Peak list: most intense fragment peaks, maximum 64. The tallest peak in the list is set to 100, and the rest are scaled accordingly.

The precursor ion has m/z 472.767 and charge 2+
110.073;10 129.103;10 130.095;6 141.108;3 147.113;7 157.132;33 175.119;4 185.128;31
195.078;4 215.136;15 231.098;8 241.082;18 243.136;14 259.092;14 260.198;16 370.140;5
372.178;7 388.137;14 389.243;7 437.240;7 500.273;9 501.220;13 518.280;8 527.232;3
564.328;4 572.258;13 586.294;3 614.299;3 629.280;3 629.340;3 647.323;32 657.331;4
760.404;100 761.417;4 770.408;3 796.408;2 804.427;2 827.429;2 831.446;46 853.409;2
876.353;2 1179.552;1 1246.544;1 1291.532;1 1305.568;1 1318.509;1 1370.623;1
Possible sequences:
- LALEEEIK: confident, 99%
Modifications: none
Elemental formula: C42H73N9O15
Monoisotopic mass: 943.5226 Da
Explained intensity: 77%
Bond coverage: 7 of 7
Residues whose order the peaks leave open: none
Peak identities:
110.073;10[unassigned] 129.103;10[y1-H2O] 130.095;6[unassigned] 141.108;3[unassigned] 147.113;7[y1] 157.132;33[a2] 175.119;4[unassigned] 185.128;31[b2]
195.078;4[unassigned] 215.136;15[unassigned] 231.098;8[internal EE-CO] 241.082;18[internal EE-H2O] 243.136;14[internal LE] 259.092;14[internal EE] 260.198;16[y2] 370.140;5[unassigned]
372.178;7[internal LEE] 388.137;14[internal EEE] 389.243;7[y3] 437.240;7[unassigned] 500.273;9[y4-H2O] 501.220;13[internal LEEE] 518.280;8[y4] 527.232;3[unassigned]
564.328;4[unassigned] 572.258;13[unassigned] 586.294;3[unassigned] 614.299;3[unassigned] 629.280;3[unassigned] 629.340;3[unassigned] 647.323;32[y5] 657.331;4[unassigned]
760.404;100[y6] 761.417;4[unassigned] 770.408;3[unassigned] 796.408;2[unassigned] 804.427;2[unassigned] 827.429;2[unassigned] 831.446;46[y7] 853.409;2[unassigned]
876.353;2[unassigned] 1179.552;1[unassigned] 1246.544;1[unassigned] 1291.532;1[unassigned] 1305.568;1[unassigned] 1318.509;1[unassigned] 1370.623;1[unassigned]

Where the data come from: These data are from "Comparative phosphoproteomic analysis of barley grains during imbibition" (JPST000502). The sample: organism: Hordeum vulgare; strain: Golden Promise; material: embryo; extract: phosphopeptide enrichment (HAMMOC, titania). The protein sample was treated with trypsin for digestion. The instrument in this experiment was TripleTOF 5600.